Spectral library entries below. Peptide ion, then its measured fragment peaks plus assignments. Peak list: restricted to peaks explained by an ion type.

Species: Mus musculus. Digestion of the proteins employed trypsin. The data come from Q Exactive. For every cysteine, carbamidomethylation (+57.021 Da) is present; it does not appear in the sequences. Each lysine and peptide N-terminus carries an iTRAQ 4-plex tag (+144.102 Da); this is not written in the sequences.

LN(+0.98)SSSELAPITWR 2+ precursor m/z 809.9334
picco 145.108: 7566 intact tag
picco 158.092: 1587 y1-NH3+
picco 159.092: 2618 imm(W)
picco 175.119: 10000 y1+
picco 183.149: 2362 int. PI-CO
picco 211.144: 1633 int. PI
picco 230.198: 2878 a1+
picco 258.194: 3953 b1+
picco 260.139: 1144 int. TW-CO
picco 288.134: 2202 int. TW
picco 294.180: 1145 int. PIT-H2O
picco 312.191: 1828 int. PIT
picco 314.170: 6805 int. ELA
picco 361.199: 2611 y2+
picco 373.220: 7172 b2+
picco 445.217: 2125 y3-NH3+
picco 460.251: 1174 b3+
picco 462.246: 1316 y3+
picco 519.289: 1116 a4+
picco 547.285: 1347 b4+
picco 616.308: 1498 b5-H2O+
picco 655.354: 3555 y5-NH3+
picco 672.382: 6207 y5+
picco 726.392: 1456 y6-NH3+
picco 743.420: 2744 y6+
picco 745.347: 1247 b6-H2O+
picco 763.361: 4433 b6+
picco 856.501: 3956 y7+
picco 876.446: 2265 b7+
picco 947.475: 1932 b8+
picco 985.545: 1978 y8+
picco 1072.579: 2139 y9+
picco 1159.614: 3442 y10+
picco 1246.643: 8688 y11+
picco 1344.644: 1411 y12-NH3+
picco 1361.669: 5724 y12+
Estimated probability: 99%

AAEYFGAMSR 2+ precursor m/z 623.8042
picco 120.081: 2146 imm(F)
picco 136.076: 6382 imm(Y)
picco 145.108: 7823 intact tag
picco 158.092: 2155 y1-NH3+
picco 175.119: 10000 y1+
picco 188.150: 2898 a1+
picco 216.145: 4082 b1+
picco 245.124: 1860 y2-NH3+
picco 262.151: 2151 y2+
picco 287.183: 2807 b2+
picco 388.231: 2127 a3+
picco 416.226: 5412 b3+
picco 521.250: 3067 y5+
picco 579.290: 3503 b4+
picco 668.318: 4121 y6+
picco 783.379: 2080 b6+
picco 831.381: 6982 y7+
picco 854.416: 1496 b7+
picco 960.423: 3233 y8+
picco 1031.461: 8318 y9+
Estimated probability: 99%